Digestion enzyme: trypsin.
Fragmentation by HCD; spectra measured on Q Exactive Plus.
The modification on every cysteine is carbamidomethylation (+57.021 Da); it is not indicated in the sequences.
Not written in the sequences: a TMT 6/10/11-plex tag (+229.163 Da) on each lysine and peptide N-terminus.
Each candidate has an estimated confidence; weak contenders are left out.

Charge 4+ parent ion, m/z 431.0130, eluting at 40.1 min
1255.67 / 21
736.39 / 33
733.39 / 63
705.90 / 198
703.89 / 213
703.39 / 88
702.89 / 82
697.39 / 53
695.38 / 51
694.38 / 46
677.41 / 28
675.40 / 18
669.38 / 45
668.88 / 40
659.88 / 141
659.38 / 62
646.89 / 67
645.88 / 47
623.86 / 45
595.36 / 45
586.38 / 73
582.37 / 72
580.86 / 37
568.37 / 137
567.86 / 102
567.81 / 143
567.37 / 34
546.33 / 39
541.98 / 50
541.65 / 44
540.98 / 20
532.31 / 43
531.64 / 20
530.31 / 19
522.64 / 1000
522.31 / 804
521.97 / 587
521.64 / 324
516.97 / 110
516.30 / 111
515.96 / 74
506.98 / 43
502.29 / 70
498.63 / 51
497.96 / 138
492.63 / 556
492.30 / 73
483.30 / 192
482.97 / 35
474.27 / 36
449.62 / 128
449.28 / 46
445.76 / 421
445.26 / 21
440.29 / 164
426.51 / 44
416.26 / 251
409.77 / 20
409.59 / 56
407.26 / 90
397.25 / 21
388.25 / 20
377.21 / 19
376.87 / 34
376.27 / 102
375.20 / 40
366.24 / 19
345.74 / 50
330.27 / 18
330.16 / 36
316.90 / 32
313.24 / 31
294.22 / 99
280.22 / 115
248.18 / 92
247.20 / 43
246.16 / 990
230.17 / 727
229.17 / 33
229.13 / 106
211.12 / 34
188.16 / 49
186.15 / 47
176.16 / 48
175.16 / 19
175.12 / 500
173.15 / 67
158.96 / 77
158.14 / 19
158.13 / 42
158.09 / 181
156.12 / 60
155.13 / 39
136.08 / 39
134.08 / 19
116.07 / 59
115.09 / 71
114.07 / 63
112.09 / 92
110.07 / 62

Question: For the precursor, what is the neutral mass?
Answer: 1720.023 Da [(m/z − 1.00728) × 4].

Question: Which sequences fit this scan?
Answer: KMGDKVEAR
Confidence: 99%

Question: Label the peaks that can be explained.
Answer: 112.09 = R-NH3 immonium, 158.09 = y1-NH3+, 175.12 = y1+, 229.13 = y2-NH3+, 230.17 = intact tag, 246.16 = y2+, 294.22 = b1++, 375.20 = y3+, 388.25 = b3++, 407.26 = y5-H2O++, 416.26 = y5++, 426.51 = prec-H2O++++, 445.76 = b4++, 449.62 = b6+++, 474.27 = y4+, 492.63 = b7+++, 502.29 = y7++, 516.30 = b8+++, 530.31 = internal GDK, 567.81 = y8++, 586.38 = internal KVE

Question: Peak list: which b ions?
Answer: b1, b3, b4, b6, b7 and b8.

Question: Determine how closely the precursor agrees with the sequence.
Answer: The error is -2.6 ppm relative to the theoretical m/z of 431.0141.

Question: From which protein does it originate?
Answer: Pyruvate carboxylase, mitochondrial (Pc, Q05920), residues 148 to 156 (not unique: other genes encoding it, 1).

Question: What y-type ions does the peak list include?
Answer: y1, y2, y3, y4, y5, y7 and y8.